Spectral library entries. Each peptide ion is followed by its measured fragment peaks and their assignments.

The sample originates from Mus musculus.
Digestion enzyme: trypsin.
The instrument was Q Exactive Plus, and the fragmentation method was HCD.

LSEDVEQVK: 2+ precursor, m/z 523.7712
- 74.061 | 31
- 84.045 | 68 [imm E-H2O]
- 84.081 | 58 [imm K-NH3]
- 86.097 | 999 [imm L/I]
- 87.056 | 37
- 97.446 | 44
- 101.071 | 27 [imm Q]
- 102.055 | 175 [imm E]
- 110.071 | 29
- 129.066 | 25
- 129.102 | 154 [y1-H2O]
- 130.086 | 51 [y1-NH3]
- 136.076 | 42
- 145.097 | 26
- 147.112 | 101 [y1]
- 155.081 | 45
- 155.118 | 39
- 157.061 | 31
- 157.096 | 48
- 173.092 | 246
- 173.128 | 259 [a2]
- 175.119 | 89
- 183.112 | 82 [b2-H2O]
- 187.107 | 25
- 189.087 | 54 [internal SE-CO]
- 197.128 | 35
- 201.086 | 259
- 201.123 | 177 [b2]
- 202.081 | 72
- 217.082 | 55 [internal SE]
- 240.097 | 26 [internal EQ-H2O]
- 245.076 | 25 [internal ED]
- 246.180 | 37 [y2]
- 258.108 | 28 [internal EQ]
- 271.139 | 30
- 272.126 | 24
- 312.155 | 31 [b3-H2O]
- 319.170 | 24
- 332.110 | 34 [internal SED]
- 349.149 | 30
- 350.135 | 28
- 356.228 | 32 [y3-H2O]
- 357.175 | 38 [internal VEQ]
- 357.213 | 24 [y3-NH3]
- 374.240 | 50 [y3]
- 387.149 | 38
- 455.176 | 24
- 472.201 | 33 [internal DVEQ]
- 485.268 | 25 [y4-H2O]
- 489.277 | 89
- 503.281 | 121 [y4]
- 560.313 | 220
- 590.324 | 35
- 601.244 | 25
- 602.351 | 93 [y5]
- 659.381 | 90
- 717.376 | 209 [y6]
- 758.409 | 31
- 774.410 | 76
- 828.410 | 34 [y7-H2O]
- 845.443 | 153
- 846.422 | 250 [y7]
- 915.438 | 25 [y8-H2O]
- 933.450 | 294 [y8]
Confidence: confident

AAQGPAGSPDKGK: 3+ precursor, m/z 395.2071
- 84.045 | 409 [imm Q-NH3]
- 84.082 | 448 [imm K-NH3]
- 86.097 | 175
- 89.072 | 80
- 97.445 | 87
- 101.072 | 613 [imm Q]
- 102.055 | 81
- 110.072 | 218
- 115.087 | 999 [a2]
- 127.087 | 372
- 129.103 | 477 [y1-H2O]
- 130.087 | 85 [y1-NH3]
- 141.103 | 119
- 143.082 | 550 [b2]
- 145.097 | 139
- 147.113 | 132 [y1]
- 155.082 | 371
- 157.097 | 84
- 168.077 | 111
- 169.097 | 99
- 171.114 | 150
- 173.092 | 93
- 175.119 | 245
- 183.077 | 78
- 186.088 | 42
- 199.108 | 96
- 200.103 | 153
- 204.134 | 191 [y2]
- 213.087 | 72
- 226.120 | 185 [internal GPA]
- 266.114 | 343
- 272.658 | 71 [y5(2+)]
- 276.161 | 85
- 283.140 | 68 [internal QGP]
- 309.156 | 89
- 314.219 | 65 [y3-H2O]
- 328.162 | 41 [b4]
- 332.230 | 286 [y3]
- 337.151 | 102
- 341.182 | 210 [internal PDK]
- 344.667 | 260
- 375.201 | 105
- 377.195 | 290
- 428.731 | 129 [y9(2+)]
- 447.258 | 89 [y4]
- 457.241 | 87 [y10(2+)]
- 504.243 | 104
- 506.256 | 72
- 512.762 | 124 [y11-NH3(2+)]
- 520.226 | 104
- 526.299 | 66 [y5-H2O]
- 544.311 | 556 [y5]
- 591.274 | 473
- 619.295 | 156
- 631.341 | 147 [y6]
- 635.300 | 90
- 670.349 | 96 [y7-H2O]
- 677.309 | 42
- 688.363 | 468 [y7]
- 692.321 | 455
- 741.387 | 72 [y8-H2O]
- 759.399 | 372 [y8]
- 856.461 | 128 [y9]
- 913.470 | 71 [y10]
Confidence: confident

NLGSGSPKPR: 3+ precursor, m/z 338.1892
- 72.082 | 953
- 74.061 | 44
- 84.045 | 104
- 84.081 | 375 [imm K-NH3]
- 86.097 | 984 [imm L/I]
- 87.056 | 215 [a1]
- 88.040 | 174
- 97.443 | 233
- 97.450 | 79
- 99.056 | 87
- 102.056 | 45
- 110.072 | 204
- 112.088 | 78 [imm R-NH3]
- 117.066 | 182 [internal GS-CO]
- 128.107 | 46
- 129.103 | 498
- 130.087 | 206
- 136.076 | 125
- 141.103 | 175
- 143.119 | 115 [internal LG-CO]
- 145.061 | 221 [internal GS]
- 147.113 | 209
- 155.118 | 263
- 171.113 | 81 [internal LG]
- 171.150 | 201
- 175.119 | 394 [y1]
- 181.097 | 81
- 183.112 | 297
- 184.072 | 121
- 187.108 | 45
- 200.140 | 999 [a2]
- 211.108 | 74 [b2-NH3]
- 223.057 | 94
- 226.156 | 179 [internal PK]
- 228.134 | 94 [b2]
- 243.109 | 78
- 244.094 | 117
- 249.164 | 138 [y4(2+)]
- 251.053 | 145
- 255.144 | 71 [y2-NH3]
- 268.130 | 44 [b3-NH3]
- 271.105 | 72
- 272.172 | 668 [y2]
- 284.625 | 43
- 289.114 | 93 [internal GSGS]
- 292.680 | 39 [y5(2+)]
- 312.184 | 97 [y6-H2O(2+)]
- 321.155 | 69
- 321.195 | 89
- 364.706 | 134 [y7(2+)]
- 375.237 | 93
- 384.215 | 42 [y8-H2O(2+)]
- 393.218 | 287 [y8(2+)]
- 400.267 | 103 [y3]
- 430.241 | 46
- 446.273 | 135
- 464.179 | 98
- 476.273 | 105
- 482.188 | 100
- 497.320 | 825 [y4]
- 575.340 | 110
- 584.353 | 79 [y5]
- 641.376 | 217 [y6]
- 785.426 | 101 [y8]
Confidence: confident

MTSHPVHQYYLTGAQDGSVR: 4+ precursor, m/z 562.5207
- 158.092 | 50 [y1-NH3]
- 159.076 | 47 [internal TG]
- 169.086 | 49
- 175.106 | 43
- 175.119 | 480 [y1]
- 185.165 | 40
- 187.144 | 168 [internal LT-CO]
- 198.086 | 41
- 201.123 | 36
- 203.102 | 64
- 205.099 | 40 [a2]
- 215.138 | 42 [internal LT]
- 225.098 | 45 [internal SH]
- 226.081 | 47
- 227.064 | 47
- 244.092 | 59 [internal QD]
- 257.161 | 58 [y2-NH3]
- 272.160 | 58 [internal LTG]
- 273.132 | 56
- 274.187 | 114 [y2]
- 275.124 | 36
- 290.159 | 47
- 301.689 | 46
- 322.160 | 150 [y6-H2O(2+)]
- 335.148 | 117
- 361.219 | 145 [y3]
- 418.240 | 924 [y4]
- 429.190 | 44 [a4]
- 449.186 | 42
- 457.187 | 42 [b4]
- 459.715 | 150 [b8(2+)]
- 477.186 | 38
- 515.252 | 69 [y5-H2O]
- 516.240 | 39 [y5-NH3]
- 527.251 | 123
- 533.266 | 999 [y5]
- 541.247 | 210 [b9(2+)]
- 544.255 | 42
- 554.264 | 47
- 606.294 | 45
- 608.785 | 40
- 609.285 | 40
- 622.775 | 245 [b10(2+)]
- 625.311 | 48 [internal PVHQY]
- 626.289 | 39
- 644.299 | 388 [y6-NH3]
- 661.326 | 318 [y6]
- 679.313 | 113 [b11(2+)]
- 679.827 | 37
- 720.841 | 50 [b12-H2O(2+)]
- 762.372 | 52 [a7]
- 772.361 | 64 [b7-H2O]
- 774.391 | 43
- 775.405 | 39
- 788.374 | 60 [internal PVHQYY]
- 789.380 | 125 [y8]
- 790.373 | 196 [b7]
- 890.421 | 40 [y9]
- 918.422 | 65 [b8]
- 921.464 | 124
- 1081.480 | 112 [b9]
- 1086.406 | 45
- 1244.535 | 65 [b10]
- 2112.913 | 40
Confidence: confident

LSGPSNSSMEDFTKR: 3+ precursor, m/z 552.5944
- 120.081 | 480 [imm F]
- 127.086 | 121
- 129.066 | 107
- 129.102 | 767
- 130.086 | 265
- 131.118 | 564
- 136.076 | 712
- 143.118 | 114
- 147.112 | 322
- 156.081 | 76
- 159.077 | 68
- 167.081 | 72
- 171.076 | 332
- 171.092 | 89
- 171.113 | 77
- 173.129 | 502 [a2]
- 175.119 | 781 [y1]
- 183.112 | 82 [b2-H2O]
- 185.092 | 120
- 185.128 | 75
- 187.144 | 931
- 197.128 | 90
- 199.071 | 89
- 201.123 | 200 [b2]
- 215.139 | 404
- 219.079 | 320
- 225.124 | 119
- 240.096 | 138
- 242.149 | 570
- 258.145 | 90 [b3]
- 275.126 | 83
- 275.170 | 66
- 282.145 | 71
- 288.203 | 200
- 311.134 | 71
- 322.188 | 84
- 448.234 | 129
- 517.335 | 98
- 531.288 | 270
- 534.286 | 74
- 549.280 | 334
- 619.339 | 211
- 628.341 | 401
- 629.336 | 100
- 630.354 | 71
- 662.364 | 306
- 666.354 | 221 [y5]
- 694.345 | 85
- 715.411 | 77
- 733.405 | 498
- 734.399 | 133
- 746.399 | 195
- 795.403 | 117 [y6]
- 823.343 | 73
- 843.439 | 77
- 844.441 | 133
- 848.394 | 133
- 861.459 | 999
- 942.470 | 80
- 972.478 | 82
- 1013.471 | 84 [y8]
- 1079.516 | 79
- 1100.501 | 108 [y9]
- 1141.600 | 70
Confidence: confident

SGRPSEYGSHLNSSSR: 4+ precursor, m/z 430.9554
- 119.049 | 86
- 120.081 | 131
- 129.102 | 289
- 130.086 | 58
- 131.081 | 56
- 136.076 | 964 [imm Y]
- 145.097 | 107
- 147.113 | 127
- 158.092 | 60 [y1-NH3]
- 173.128 | 939
- 175.119 | 244 [y1]
- 197.104 | 99 [internal SH-CO]
- 201.123 | 221
- 204.087 | 112
- 208.952 | 79
- 210.949 | 57
- 215.139 | 75
- 217.082 | 59 [internal SE]
- 219.149 | 56
- 223.156 | 63 [internal HL-CO]
- 225.098 | 79 [internal SH]
- 244.165 | 57
- 246.098 | 80
- 251.150 | 84 [internal HL]
- 260.196 | 106
- 262.151 | 89 [y2]
- 264.108 | 56 [internal GSH-H2O]
- 272.171 | 61
- 282.119 | 158 [internal GSH]
- 301.161 | 238 [b3]
- 309.636 | 58
- 346.183 | 100
- 349.182 | 78 [y3]
- 360.028 | 86
- 361.026 | 89
- 400.704 | 245 [y7(2+)]
- 417.188 | 60
- 436.214 | 205 [y4]
- 444.221 | 95 [y8(2+)]
- 445.251 | 107
- 457.252 | 109 [a5]
- 464.224 | 65
- 467.236 | 158 [b5-H2O]
- 472.730 | 326 [y9(2+)]
- 485.246 | 265 [b5]
- 527.257 | 78
- 533.230 | 95 [y5-NH3]
- 545.257 | 80 [y15(3+)]
- 546.301 | 266
- 547.297 | 68
- 550.257 | 785 [y5]
- 554.261 | 167 [y10(2+)]
- 586.294 | 235 [a6]
- 587.290 | 72
- 596.277 | 70 [b6-H2O]
- 614.290 | 490 [b6]
- 618.264 | 62
- 643.314 | 116
- 659.354 | 64
- 661.327 | 999
- 663.341 | 678 [y6]
- 687.369 | 85
- 800.399 | 98 [y7]
- 834.369 | 77 [b8]
Confidence: confident